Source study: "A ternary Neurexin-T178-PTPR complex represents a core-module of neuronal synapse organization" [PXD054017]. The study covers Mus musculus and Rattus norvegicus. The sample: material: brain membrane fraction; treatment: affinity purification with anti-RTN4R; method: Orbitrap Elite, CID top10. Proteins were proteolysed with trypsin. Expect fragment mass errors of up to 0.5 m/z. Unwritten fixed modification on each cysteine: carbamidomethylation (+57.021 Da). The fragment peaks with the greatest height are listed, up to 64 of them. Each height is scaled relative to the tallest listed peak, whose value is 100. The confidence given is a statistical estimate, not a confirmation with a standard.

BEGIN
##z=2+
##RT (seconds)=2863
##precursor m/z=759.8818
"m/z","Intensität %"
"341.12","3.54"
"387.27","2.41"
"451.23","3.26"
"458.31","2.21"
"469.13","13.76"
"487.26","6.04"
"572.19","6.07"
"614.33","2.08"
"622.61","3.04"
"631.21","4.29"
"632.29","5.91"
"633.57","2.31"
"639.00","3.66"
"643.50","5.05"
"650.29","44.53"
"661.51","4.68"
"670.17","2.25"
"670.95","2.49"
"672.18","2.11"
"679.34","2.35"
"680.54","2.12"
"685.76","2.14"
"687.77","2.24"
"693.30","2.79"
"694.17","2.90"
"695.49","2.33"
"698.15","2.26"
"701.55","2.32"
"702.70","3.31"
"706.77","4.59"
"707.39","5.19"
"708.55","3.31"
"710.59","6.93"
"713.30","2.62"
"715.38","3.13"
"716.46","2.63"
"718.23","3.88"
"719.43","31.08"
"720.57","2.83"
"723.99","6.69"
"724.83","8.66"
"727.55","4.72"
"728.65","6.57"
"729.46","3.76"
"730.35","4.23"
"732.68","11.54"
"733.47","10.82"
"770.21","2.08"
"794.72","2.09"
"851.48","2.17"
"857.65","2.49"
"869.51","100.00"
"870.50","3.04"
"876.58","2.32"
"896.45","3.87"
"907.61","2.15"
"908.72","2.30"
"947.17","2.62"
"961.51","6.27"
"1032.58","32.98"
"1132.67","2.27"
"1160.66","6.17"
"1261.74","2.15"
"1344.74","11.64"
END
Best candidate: (+27.99)-QTTQYPEANALVR (0.90)
Elemental formula: C65H103N19O23
Monoisotopic mass: 1517.7474 Da
Error: +1.1 ppm
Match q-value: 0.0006
What each peak is: b3-H2O = 341.12, y3 = 387.27, y4 = 458.31, b4-H2O = 469.13, b4 = 487.26, b5-H2O = 632.29, y6 = 643.50, b5 = 650.29, b6-NH3 = 730.35, y8-H2O = 851.48, y8 = 869.51, y8 isotope = 870.50, y9 = 1032.58, b10 = 1132.67, y10 = 1160.66, y11 = 1261.74, b12 or y12-H2O = 1344.74